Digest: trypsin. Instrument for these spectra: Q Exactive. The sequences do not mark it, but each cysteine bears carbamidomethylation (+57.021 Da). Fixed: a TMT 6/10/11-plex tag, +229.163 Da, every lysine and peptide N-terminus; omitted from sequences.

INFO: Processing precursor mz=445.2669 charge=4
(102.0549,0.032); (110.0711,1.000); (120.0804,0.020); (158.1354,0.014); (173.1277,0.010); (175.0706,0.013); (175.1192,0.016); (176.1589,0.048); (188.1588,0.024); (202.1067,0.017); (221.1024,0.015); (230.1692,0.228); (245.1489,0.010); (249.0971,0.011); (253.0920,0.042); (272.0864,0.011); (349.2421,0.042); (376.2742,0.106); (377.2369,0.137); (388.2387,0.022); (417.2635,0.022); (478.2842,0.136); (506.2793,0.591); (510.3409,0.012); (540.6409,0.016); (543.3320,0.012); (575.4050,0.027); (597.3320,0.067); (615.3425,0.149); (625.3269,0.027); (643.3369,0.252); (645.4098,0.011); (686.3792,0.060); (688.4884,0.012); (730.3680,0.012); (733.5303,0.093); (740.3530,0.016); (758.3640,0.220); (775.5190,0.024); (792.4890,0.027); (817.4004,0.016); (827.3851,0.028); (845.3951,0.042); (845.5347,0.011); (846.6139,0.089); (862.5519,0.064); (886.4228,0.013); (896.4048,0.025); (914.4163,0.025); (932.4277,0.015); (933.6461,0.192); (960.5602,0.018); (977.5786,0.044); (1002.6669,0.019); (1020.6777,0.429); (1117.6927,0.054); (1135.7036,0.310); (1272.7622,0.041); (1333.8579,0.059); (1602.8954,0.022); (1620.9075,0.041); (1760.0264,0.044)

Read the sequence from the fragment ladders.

Neutral mass 1777.038 Da (precursor m/z 445.2669, 4+).

Starting from water plus a proton (19.018), the y series reads from the C-terminus:
y1 376.2742: +357.2564 = K(+229.16)
y2 733.5303: +357.2561 = K(+229.16)
y3 846.6139: +113.0836 = L/I
y4 933.6461: +87.0322 = S
y5 1020.6777: +87.0316 = S
y6 1135.7036: +115.0259 = D
y7 1272.7622: +137.0586 = H
Difference between MH+ and the last y ion: 505.28 = possibly E + F, after taking off the terminal +229.16 (order not shown)

In the b series, reading runs from the N-terminus and begins at a proton (1.007):
b1 377.2369: +376.2296 = F with the terminal +229.16
b2 506.2793: +129.0424 = E
b3 643.3369: +137.0576 = H
b4 758.3640: +115.0271 = D
b5 845.3951: +87.0311 = S
b6 932.4277: +87.0326 = S
Spacing between the final b ion and MH+ minus water: 827.61 = unidentified residues

Match: FEHDSSLKK, calculated mass 1777.034 Da. The masses do not tell L from I, so that choice is not read from the ladders.

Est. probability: 99%
Assigned peaks:
m/z 102.0549: immonium E
m/z 110.0711: immonium H
m/z 120.0804: immonium F
m/z 175.0706: int. SS
m/z 230.1692: intact tag
m/z 253.0920: int. HD
m/z 349.2421: a1
m/z 376.2742: y1
m/z 377.2369: b1
m/z 478.2842: a2
m/z 506.2793: b2
m/z 615.3425: a3
m/z 625.3269: b3-18
m/z 643.3369: b3
m/z 645.4098: int. SSLK
m/z 730.3680: a4
m/z 733.5303: y2
m/z 740.3530: b4-18
m/z 758.3640: b4
m/z 817.4004: a5
m/z 827.3851: b5-18
m/z 845.3951: b5
m/z 846.6139: y3
m/z 914.4163: b6-18
m/z 932.4277: b6
m/z 933.6461: y4
m/z 1002.6669: y5-18
m/z 1020.6777: y5
m/z 1117.6927: y6-18
m/z 1135.7036: y6
m/z 1272.7622: y7